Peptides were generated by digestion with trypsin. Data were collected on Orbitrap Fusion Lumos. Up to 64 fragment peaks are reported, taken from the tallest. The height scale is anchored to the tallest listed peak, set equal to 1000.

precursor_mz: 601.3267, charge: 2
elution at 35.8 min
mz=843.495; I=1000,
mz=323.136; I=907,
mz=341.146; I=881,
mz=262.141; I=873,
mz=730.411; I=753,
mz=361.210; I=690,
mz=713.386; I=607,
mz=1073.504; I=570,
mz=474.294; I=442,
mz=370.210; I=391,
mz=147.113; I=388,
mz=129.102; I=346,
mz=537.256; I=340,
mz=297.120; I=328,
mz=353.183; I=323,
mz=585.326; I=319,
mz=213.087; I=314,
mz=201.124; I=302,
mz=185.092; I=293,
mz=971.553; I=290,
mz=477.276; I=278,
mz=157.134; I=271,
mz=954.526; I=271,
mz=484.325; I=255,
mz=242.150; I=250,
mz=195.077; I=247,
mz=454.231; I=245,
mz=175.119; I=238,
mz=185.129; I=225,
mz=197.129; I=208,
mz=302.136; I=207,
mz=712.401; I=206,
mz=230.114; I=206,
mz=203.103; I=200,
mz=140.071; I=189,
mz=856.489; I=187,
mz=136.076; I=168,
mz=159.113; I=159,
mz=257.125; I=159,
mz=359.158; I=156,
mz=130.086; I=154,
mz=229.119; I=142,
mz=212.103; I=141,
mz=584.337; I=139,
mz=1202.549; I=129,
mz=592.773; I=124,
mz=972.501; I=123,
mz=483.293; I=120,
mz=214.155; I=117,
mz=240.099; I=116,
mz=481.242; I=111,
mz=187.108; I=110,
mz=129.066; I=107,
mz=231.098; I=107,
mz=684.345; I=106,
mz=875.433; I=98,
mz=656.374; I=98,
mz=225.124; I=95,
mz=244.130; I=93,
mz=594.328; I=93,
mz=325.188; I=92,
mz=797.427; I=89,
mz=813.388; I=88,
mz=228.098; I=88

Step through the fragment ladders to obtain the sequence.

Precursor m/z = 601.3267, charge = 2+, neutral mass = 1200.639 Da.

y ladder from the C-terminus, baseline water + proton = 19.018:
y1 147.113: +128.095 = K
y2 262.141: +115.028 = D
y3 361.210: +99.069 = V
y4 474.294: +113.084 = L/I
y6 730.411: +256.117 = maybe Q + Q
y7 843.495: +113.084 = L/I
y8 971.553: +128.058 = Q
The gap from the last y ion to the whole peptide (MH+) is 230.09, which corresponds to a gap that could be E + T, or M + V

The b-ion series, read from the N-terminus, with a start of 1.007 (one proton):
b2 231.098: +230.091 = a gap that could be E + T, or M + V
b3 359.158: +128.060 = Q

From these steps alone: [230.091]QL[256.117]LVDK. L = Leu or Ile.

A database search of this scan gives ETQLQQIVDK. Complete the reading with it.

ET accounts for the 230.091 gap (calc. 230.090).
QQ accounts for the 256.117 gap (calc. 256.117).
Its calculated mass is 1200.635 Da, and the precursor gives 1200.639.

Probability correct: 99%
Interpreted peaks:
y1+ +K	147.11
y2+ +D	262.14
y3+ +V	361.21
y4+ +I	474.29
y6+ +QQ	730.41
y7+ +L	843.50
y8+ +Q	971.55
b2+ +ET	231.10
b3+ +Q	359.16
y1-H2O+	129.10
y1-NH3+	130.09
y2-H2O+	244.13
y5-H2O+	584.34
y5-NH3+	585.33
y6-H2O+	712.40
y6-NH3+	713.39
y8-NH3+	954.53
y8-H2O++	477.28
b2-H2O+	213.09
b3-H2O+	341.15
b4-H2O+	454.23
a2+	203.10
TQ-H2O internal	212.10
QL-CO internal	214.16
TQ internal	230.11
QL internal	242.15
QQ internal	257.13
QLQ internal	370.21
LQQI internal	483.29